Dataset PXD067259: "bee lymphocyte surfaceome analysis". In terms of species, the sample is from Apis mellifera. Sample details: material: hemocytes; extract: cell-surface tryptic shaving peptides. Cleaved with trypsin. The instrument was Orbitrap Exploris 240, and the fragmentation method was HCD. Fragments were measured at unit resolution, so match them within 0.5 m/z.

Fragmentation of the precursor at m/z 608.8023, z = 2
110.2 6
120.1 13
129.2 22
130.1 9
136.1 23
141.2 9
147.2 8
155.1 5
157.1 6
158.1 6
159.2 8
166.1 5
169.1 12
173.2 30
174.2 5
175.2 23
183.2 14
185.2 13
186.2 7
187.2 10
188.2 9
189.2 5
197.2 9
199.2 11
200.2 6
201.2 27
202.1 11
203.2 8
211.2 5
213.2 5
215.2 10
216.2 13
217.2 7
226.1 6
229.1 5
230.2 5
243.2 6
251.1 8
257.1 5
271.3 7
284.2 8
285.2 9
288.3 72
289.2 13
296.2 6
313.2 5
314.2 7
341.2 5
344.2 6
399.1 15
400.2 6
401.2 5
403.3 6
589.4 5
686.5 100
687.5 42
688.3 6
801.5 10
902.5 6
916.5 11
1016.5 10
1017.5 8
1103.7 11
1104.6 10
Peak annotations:
175.2 y1
288.3 y2
403.3 y3
589.4 y4
686.5 y5
801.5 y6
902.5 y7
1016.5 y8
1103.7 y9
201.2 b2
271.3 y2-NH3
183.2 b2-H2O
399.1 b4-NH3
173.2 a2
159.2 W immonium
687.5 y5 isotope
1017.5 y8 isotope
Hits:
1. ISNTDPWDIR [99%]
Calculated monoisotopic mass: 1215.5884 Da | Explained intensity: 50% | Cleavage: one end was not made by the enzyme